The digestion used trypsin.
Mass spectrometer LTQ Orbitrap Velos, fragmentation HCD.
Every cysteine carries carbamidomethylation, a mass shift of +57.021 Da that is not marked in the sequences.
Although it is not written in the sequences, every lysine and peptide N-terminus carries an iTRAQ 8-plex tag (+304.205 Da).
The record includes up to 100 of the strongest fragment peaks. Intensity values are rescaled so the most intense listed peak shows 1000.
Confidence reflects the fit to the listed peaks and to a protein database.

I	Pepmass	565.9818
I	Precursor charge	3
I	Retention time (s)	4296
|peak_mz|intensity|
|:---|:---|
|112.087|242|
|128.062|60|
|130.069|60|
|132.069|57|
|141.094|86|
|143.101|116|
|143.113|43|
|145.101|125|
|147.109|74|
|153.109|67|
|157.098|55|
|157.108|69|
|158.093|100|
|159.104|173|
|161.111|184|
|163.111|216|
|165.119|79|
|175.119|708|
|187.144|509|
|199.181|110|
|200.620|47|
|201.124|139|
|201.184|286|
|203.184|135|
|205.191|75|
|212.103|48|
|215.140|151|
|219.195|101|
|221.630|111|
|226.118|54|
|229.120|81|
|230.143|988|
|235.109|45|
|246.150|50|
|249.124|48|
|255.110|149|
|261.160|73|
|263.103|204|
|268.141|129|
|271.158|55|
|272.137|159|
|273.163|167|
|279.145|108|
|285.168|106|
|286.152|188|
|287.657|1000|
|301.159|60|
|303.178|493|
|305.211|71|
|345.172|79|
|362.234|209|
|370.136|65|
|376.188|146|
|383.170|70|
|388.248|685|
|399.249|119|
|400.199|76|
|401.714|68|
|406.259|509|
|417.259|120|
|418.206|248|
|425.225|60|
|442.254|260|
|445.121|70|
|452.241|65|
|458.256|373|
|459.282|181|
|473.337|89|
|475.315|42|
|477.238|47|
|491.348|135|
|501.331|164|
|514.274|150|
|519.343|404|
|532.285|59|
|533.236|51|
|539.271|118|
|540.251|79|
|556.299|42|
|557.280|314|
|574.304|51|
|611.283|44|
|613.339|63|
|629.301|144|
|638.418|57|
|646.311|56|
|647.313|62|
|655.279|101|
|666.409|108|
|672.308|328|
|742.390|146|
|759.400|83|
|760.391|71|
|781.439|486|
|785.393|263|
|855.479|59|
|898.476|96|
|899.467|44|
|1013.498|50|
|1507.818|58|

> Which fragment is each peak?
y1 +R at 175.12 | y2 +Q at 303.18 | y3 +R at 459.28 | y3^2 at 230.14 | y4 +D at 574.30 | y4^2 at 287.66 | y5^2 +D at 345.17 | y6^2 +L at 401.71 | y7^2 +I at 458.26 | b1 +T at 406.26 | b2 +L at 519.34 | b3 +F at 666.41 | b4 +D at 781.44 | y1-H2O at 157.11 | y1-NH3 at 158.09 | y2-H2O at 285.17 | y2-NH3 at 286.15 | y3-NH3 at 442.25 | y3-NH3^2 at 221.63 | y4-H2O at 556.30 | y4-NH3 at 557.28 | y4-NH3^2 at 279.15 | y5-NH3 at 672.31 | y6-NH3 at 785.39 | y7-NH3 at 898.48 | y8-NH3 at 1013.50 | b2-H2O at 501.33 | a2 at 491.35 | a3 at 638.42 | internal DI-CO at 201.12 | internal DI at 229.12 | internal FD-CO at 235.11 | internal LF at 261.16 | internal FD at 263.10 | internal DR at 272.14 | internal LFD at 376.19 | internal DRQ at 400.20 | imm(R-NH3) at 112.09 | intact tag at 305.21 | y7-NH3 iso1 at 899.47

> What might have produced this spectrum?
TLFDILDDRQR (99%)

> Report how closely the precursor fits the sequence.
Using the theoretical m/z of 565.9826, one obtains an error of -1.3 ppm.